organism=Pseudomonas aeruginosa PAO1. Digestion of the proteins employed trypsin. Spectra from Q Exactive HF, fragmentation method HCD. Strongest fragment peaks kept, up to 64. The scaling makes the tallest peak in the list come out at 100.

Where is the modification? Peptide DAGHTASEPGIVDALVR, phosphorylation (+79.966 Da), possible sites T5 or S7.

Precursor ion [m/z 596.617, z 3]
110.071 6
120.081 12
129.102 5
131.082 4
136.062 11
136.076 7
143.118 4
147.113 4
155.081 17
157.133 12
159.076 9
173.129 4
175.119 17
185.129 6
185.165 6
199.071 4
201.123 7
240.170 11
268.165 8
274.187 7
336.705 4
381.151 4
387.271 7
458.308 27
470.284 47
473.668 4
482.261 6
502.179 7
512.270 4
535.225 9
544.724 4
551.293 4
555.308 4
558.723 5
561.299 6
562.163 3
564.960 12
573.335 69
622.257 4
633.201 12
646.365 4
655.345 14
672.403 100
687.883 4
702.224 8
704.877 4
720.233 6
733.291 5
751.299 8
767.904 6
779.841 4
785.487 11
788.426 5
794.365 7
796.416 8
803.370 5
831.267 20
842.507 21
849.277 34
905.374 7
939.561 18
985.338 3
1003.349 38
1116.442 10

Site: T5. Peptide: DAGHT(ph)ASEPGIVDALVR. With the modification on T5 there is a fit to b(5) at 562.163 and b(6) at 633.201; with it on S7 there is not.

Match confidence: 99%
Ions assigned: {"110.071": "imm. H", "155.081": "int. PG", "157.133": "int. AL-28", "159.076": "a(2)", "175.119": "y(1)", "185.129": "int. AL", "268.165": "int. PGI", "274.187": "y(2)", "336.705": "y(6)^2", "381.151": "b(4)", "387.271": "y(3)", "458.308": "y(4)", "470.284": "y(9)^2", "473.668": "b(9)^2", "482.261": "int. PGIVD", "502.179": "b(10)^2", "535.225": "b(6)-98", "558.723": "b(11)^2", "562.163": "b(5)", "573.335": "y(5)", "622.257": "b(7)-98", "633.201": "b(6)", "672.403": "y(6)", "702.224": "b(7)-18", "720.233": "b(7)", "751.299": "b(8)-98", "785.487": "y(7)", "831.267": "b(8)-18", "842.507": "y(8)", "849.277": "b(8)", "905.374": "b(10)-98", "939.561": "y(9)", "985.338": "b(10)-18", "1003.349": "b(10)", "1116.442": "b(11)"}